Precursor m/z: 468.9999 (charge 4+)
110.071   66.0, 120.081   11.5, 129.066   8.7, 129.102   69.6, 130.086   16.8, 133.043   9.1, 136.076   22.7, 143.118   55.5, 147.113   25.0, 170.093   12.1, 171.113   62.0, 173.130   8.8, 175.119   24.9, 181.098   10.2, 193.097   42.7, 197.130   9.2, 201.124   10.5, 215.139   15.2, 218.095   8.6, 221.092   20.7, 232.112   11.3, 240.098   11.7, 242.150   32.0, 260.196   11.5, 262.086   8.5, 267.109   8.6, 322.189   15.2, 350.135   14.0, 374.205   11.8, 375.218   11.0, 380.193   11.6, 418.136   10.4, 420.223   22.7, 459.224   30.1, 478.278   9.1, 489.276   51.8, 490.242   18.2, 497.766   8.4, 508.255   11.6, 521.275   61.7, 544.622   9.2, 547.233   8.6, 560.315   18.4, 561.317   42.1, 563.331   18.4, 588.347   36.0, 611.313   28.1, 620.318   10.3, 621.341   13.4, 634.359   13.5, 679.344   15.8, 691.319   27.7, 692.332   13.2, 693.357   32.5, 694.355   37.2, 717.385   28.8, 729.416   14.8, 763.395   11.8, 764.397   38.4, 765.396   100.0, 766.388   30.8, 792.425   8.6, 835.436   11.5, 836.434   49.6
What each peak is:
mz,ion
147.11,y1
260.20,y2
420.22,y3
521.28,y4
634.36,y5
792.43,y7
374.21,y14⁴⁺
380.19,b3
508.26,b5
621.34,b6
497.77,b9²⁺
620.32,b12²⁺
129.10,y1-H2O
130.09,y1-NH3
717.39,y6-H2O
490.24,b5-H2O
611.31,b12-H2O²⁺
215.14,a2
242.15,internal-GAL
110.07,immonium H
133.04,immonium C(cam)
Rank 1: IEHGALVHHSGTITC[Carbamidomethyl]LK (firm, 99%)
Molecular formula: C81H133N25O24S | Calculated monoisotopic mass: 1871.9676 Da | Mass error: +1.5 ppm | Intensity explained: 33% | Cleavages seen: 10 of 16 | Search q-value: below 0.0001 | Neutral mass: 1871.970 Da

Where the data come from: Sample from Homo sapiens. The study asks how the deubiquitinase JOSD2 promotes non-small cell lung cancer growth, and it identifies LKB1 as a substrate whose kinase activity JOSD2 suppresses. 293FT/293T cells expressing JOSD2-HA or JOSD2-SBP (or vector); NP40/RIPA lysis; HA-bead or streptavidin pull-down; on-bead trypsin digestion; LC-MS/MS on a Q Exactive Plus. Sample details: material: cell lysate affinity pull-down. Cleavage enzyme: trypsin. Spectra were recorded on Q Exactive Plus using HCD fragmentation.